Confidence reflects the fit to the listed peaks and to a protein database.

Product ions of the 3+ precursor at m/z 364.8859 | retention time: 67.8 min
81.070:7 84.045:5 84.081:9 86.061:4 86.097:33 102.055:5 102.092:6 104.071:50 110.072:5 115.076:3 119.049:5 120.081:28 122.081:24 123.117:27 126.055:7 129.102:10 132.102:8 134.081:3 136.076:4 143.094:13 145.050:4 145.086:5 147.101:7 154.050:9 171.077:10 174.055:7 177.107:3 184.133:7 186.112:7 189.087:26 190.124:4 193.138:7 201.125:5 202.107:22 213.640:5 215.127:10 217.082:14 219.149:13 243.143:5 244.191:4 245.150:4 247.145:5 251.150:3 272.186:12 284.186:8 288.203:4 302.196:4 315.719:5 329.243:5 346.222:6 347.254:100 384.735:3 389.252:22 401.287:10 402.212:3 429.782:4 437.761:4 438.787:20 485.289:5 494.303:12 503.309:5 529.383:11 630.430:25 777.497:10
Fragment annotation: [(132.102, "y1"), (288.203, "y2"), (401.287, "y3"), (529.383, "y4"), (630.430, "y5"), (315.719, "y5++"), (777.497, "y6"), (389.252, "y6++"), (438.787, "y7++"), (503.309, "y8++"), (217.082, "b2"), (429.782, "y7-H2O++"), (494.303, "y8-H2O++"), (189.087, "a2"), (84.045, "immonium E-H2O"), (84.081, "immonium K-NH3"), (86.097, "immonium L/I"), (102.055, "immonium E"), (120.081, "immonium F")]
Best candidate: SEVFTKIRL [99%]
Molecular formula: C50H85N13O14; Calculated mass: 1091.6339 Da; Error: +1.8 ppm; Protein: Centromere/kinetochore protein zw10 homolog (ZW10, O43264); Organism: Homo sapiens; Neutral mass: 1091.636 Da; Order taken from the database: none

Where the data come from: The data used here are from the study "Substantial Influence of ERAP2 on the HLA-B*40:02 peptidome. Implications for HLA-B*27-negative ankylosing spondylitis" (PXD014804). The sample originates from Homo sapiens. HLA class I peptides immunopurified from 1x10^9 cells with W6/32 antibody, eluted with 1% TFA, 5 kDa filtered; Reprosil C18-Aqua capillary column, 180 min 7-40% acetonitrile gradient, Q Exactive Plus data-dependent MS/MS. Recorded for this sample: strain: HMy2.C1R transfected with HLA-B*40:02; material: B lymphoblastoid cells; extract: HLA class I-bound peptides (W6/32 immunoaffinity, acid elution). The peptides were analyzed without enzymatic digestion. Fragmentation mode: HCD.